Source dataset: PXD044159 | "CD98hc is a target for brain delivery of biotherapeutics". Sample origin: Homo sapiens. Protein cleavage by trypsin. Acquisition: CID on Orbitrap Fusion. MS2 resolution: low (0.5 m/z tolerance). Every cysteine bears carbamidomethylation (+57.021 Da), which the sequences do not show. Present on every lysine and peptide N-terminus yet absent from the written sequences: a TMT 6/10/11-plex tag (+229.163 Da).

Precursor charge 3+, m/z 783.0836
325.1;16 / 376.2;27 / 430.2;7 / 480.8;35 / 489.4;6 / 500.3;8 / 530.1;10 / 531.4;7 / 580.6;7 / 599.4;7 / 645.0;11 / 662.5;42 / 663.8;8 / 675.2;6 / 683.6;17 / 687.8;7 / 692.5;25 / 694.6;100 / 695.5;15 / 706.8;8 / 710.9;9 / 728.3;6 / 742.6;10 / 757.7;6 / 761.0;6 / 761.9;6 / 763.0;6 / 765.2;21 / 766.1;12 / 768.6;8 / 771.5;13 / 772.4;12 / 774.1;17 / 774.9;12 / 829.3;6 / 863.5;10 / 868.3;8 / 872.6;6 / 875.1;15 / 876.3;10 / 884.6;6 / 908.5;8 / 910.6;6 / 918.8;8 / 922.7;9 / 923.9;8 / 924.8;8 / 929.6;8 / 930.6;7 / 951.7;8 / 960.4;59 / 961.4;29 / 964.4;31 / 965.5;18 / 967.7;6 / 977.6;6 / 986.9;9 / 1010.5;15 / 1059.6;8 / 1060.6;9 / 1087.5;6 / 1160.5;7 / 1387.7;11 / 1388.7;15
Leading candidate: VEVEFMPVQVPNDEEK
Confidence in the match: high
Modifications: only the fixed ones
Monoisotopic mass: 2346.2183 Da
Precursor error: +4.5 ppm
Intensity explained: 47%
Bonds covered: 6 of 15
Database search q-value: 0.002
Neutral mass: 2346.229 Da
Explained peaks:
376.2  y1
430.2  a2
480.8  y6 2+
645.0  b9 2+
683.6  y10-H2O 2+
692.5  y10 2+
694.6  b10 2+
863.5  y5
960.4  y6
961.4  y6 iso1
964.4  b6
965.5  b6 iso1
977.6  b15-H2O 2+
986.9  b15 2+
1059.6  y7
1160.5  b8
1387.7  b10